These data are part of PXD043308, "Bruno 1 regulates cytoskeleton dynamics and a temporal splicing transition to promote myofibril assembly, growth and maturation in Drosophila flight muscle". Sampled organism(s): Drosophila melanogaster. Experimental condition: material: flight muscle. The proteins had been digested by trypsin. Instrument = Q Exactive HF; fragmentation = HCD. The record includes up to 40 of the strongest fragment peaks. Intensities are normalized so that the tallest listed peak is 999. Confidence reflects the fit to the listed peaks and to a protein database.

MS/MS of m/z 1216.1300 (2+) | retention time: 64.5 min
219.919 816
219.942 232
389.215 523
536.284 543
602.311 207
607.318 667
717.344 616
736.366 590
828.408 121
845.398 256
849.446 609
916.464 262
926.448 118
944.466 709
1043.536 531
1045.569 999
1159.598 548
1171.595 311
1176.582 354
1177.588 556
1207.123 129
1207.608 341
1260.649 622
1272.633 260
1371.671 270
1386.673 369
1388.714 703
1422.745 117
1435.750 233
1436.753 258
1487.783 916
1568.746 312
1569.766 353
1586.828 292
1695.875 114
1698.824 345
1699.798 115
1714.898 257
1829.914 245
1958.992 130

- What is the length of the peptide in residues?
  23 amino acid residues.

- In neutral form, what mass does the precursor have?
  2430.245 Da, which is the difference m/z − 1.00728 multiplied by 2.

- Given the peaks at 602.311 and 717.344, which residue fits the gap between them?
  Delta = 115.033; match: aspartate (D) (residue mass 115.027).

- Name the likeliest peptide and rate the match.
  - SKGSLEDQVVQTNPVLEAFGNAK (prob. 99%)

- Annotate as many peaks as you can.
  y10 (1045.57); y14 (1487.78); b9 (944.47); y13 (1388.71); y6 (607.32); y12 (1260.65); b7 (717.34); y8 (849.45); y7 (736.37); y11 (1159.60); y5 (536.28); b10 (1043.54); y4 (389.22); b13 (1386.67); p-NH3++ (1207.61); b11 (1171.60); y15 (1586.83); y13-NH3 (1371.67); b12 (1272.63); y16 (1714.90); b8 (845.40); y17 (1829.91); b6 (602.31); y18 (1958.99); p-H2O++ (1207.12); b9-H2O (926.45); b16 (1695.88)

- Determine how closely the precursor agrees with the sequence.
  By calculation the m/z is 1216.1268, which means an error of +2.6 ppm.

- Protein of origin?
  Myosin heavy chain, muscle (Mhc, P05661), residues 211 to 233; the same sequence is also encoded elsewhere (other genes: 2).